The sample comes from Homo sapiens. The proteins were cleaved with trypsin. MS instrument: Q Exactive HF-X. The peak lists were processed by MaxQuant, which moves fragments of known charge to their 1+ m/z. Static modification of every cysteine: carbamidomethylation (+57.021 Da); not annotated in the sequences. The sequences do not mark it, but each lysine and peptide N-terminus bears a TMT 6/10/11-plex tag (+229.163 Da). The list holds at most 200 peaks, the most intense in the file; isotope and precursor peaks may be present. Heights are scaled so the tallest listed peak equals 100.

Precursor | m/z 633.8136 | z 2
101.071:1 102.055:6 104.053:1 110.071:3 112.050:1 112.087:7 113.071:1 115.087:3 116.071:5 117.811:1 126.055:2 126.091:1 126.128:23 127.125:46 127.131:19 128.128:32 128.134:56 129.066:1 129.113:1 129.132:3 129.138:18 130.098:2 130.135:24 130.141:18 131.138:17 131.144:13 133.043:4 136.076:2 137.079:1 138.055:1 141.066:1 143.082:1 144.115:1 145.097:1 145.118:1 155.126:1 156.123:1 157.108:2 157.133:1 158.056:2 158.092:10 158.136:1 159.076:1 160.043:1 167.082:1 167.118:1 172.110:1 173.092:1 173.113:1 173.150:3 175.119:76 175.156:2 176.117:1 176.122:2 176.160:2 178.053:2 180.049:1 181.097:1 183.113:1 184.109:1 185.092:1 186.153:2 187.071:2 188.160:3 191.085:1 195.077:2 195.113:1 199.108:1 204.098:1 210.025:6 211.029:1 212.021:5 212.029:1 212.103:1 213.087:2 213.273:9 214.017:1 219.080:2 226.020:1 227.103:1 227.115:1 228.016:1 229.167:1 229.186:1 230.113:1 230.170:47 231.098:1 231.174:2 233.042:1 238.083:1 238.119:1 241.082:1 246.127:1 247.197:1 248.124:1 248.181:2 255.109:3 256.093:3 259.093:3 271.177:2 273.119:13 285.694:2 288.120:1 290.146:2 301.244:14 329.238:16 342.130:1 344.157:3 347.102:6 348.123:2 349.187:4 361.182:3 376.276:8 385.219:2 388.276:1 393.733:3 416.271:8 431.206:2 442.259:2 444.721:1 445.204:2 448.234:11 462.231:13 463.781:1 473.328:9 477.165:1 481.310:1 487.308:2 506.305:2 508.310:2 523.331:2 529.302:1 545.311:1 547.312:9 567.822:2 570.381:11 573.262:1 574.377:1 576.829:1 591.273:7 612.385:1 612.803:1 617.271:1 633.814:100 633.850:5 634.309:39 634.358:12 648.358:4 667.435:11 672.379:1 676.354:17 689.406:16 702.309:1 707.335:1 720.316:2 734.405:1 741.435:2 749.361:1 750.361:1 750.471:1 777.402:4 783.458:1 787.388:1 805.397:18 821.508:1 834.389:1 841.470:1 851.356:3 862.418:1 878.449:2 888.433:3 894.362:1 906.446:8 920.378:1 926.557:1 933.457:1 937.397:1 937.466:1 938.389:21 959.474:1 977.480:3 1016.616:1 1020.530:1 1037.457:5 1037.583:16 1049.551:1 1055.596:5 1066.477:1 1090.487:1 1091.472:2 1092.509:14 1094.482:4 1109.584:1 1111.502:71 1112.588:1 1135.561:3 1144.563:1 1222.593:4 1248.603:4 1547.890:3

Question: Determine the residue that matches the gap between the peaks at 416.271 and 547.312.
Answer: The observed gap, 131.041, agrees with the residue mass of methionine (M), 131.040.

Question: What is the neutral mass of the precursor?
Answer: Neutral mass: 1265.613 Da; formula: (m/z − 1.00728) × 2.

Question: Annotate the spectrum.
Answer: 102.055 (immonium E); 104.053 (immonium M); 112.087 (immonium R-17); 126.128 (reporter); 127.125 (reporter); 127.131 (reporter); 128.128 (reporter); 128.134 (reporter); 129.113 (immonium R); 129.132 (reporter); 129.138 (reporter); 130.135 (reporter); 130.141 (reporter); 131.138 (reporter); 131.144 (reporter); 145.097 (internal-TA-28); 157.108 (y1-18); 158.092 (y1-17); 159.076 (internal-AD-28); 173.092 (internal-TA); 175.119 (y1); 176.122 (y1 M+1); 187.071 (internal-AD); 191.085 (internal-SM-28); 213.087 (internal-ET-18); 219.080 (internal-SM); 230.170 (intact tag); 231.098 (internal-ET); 231.174 (intact tag M+1); 241.082 (internal-EE-18); 259.093 (internal-EE); 273.119 (y2-17); 288.120 (internal-TAD); 290.146 (y2); 301.244 (a1); 329.238 (b1); 344.157 (y3-17); 348.123 (internal-SME); 361.182 (y3); 388.276 (a2); 416.271 (b2); 445.204 (y4-17); 462.231 (y4); 477.165 (internal-SMEE); 529.302 (b3-18); 547.312 (b3); 573.262 (y5-18); 591.273 (y5); 633.814 (precursor^2); 648.358 (a4); 676.354 (b4); 702.309 (y6-18); 720.316 (y6); 777.402 (a5); 787.388 (b5-18); 805.397 (b5); 851.356 (y7); 878.449 (a6); 888.433 (b6-18); 906.446 (b6); 920.378 (y8-18); 938.389 (y8); 959.474 (b7-18); 977.480 (b7); 1092.509 (b8)

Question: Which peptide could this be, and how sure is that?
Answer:
1. VSMEETADR (confidence 0.99)

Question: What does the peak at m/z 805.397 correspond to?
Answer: The peak at m/z 805.397 is b5: the first 5 residues (VSMEE), charge 1+.

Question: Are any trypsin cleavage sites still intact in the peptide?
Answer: The peptide contains none.